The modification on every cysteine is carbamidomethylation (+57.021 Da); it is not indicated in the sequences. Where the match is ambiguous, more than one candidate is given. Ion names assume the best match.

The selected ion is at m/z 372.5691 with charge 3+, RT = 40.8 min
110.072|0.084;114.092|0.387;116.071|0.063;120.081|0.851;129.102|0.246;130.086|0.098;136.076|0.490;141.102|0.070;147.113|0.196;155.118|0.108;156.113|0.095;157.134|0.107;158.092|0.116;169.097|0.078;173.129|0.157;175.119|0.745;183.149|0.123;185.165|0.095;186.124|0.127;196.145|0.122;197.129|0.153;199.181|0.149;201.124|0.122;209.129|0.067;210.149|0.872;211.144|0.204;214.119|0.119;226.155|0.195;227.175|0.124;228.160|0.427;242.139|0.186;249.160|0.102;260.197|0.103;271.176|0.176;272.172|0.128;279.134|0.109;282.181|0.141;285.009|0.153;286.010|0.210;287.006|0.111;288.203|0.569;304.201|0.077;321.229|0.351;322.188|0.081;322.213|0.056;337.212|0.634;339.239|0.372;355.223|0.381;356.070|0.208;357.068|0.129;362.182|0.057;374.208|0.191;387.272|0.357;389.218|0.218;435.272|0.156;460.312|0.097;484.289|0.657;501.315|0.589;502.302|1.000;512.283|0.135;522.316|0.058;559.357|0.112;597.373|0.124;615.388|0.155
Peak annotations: 136.08 [immonium Y], 158.09 [y1-NH3], 175.12 [y1], 183.15 [int(PI-CO)], 186.12 [int(NV-CO)], 209.13 [b2-NH3], 211.14 [int(PI)], 214.12 [int(NV)], 226.16 [b2], 271.18 [y2-NH3], 288.20 [y2], 321.23 [b3-H2O], 322.21 [b3-NH3], 339.24 [b3], 374.21 [int(PIY)], 387.27 [y3], 484.29 [b4-H2O], 501.32 [y4], 502.30 [b4], 597.37 [b5-H2O], 615.39 [b5]
Potential peptides:
1. KPIYINVIR - 0.99
Formula: C53H90N14O12
Explained intensity: 45%
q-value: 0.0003
Neutral mass: 1114.685 Da

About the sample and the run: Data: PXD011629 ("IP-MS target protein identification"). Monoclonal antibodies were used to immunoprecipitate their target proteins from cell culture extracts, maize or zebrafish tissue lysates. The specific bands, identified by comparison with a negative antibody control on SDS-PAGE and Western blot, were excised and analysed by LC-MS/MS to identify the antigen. Recorded for this sample: material: SDS-PAGE gel band of immunoprecipitate; treatment: immunoprecipitation with monoclonal antibody; extract: antibody pull-down, in-gel digest. Proteolysis was carried out with trypsin. Fragmentation used: HCD.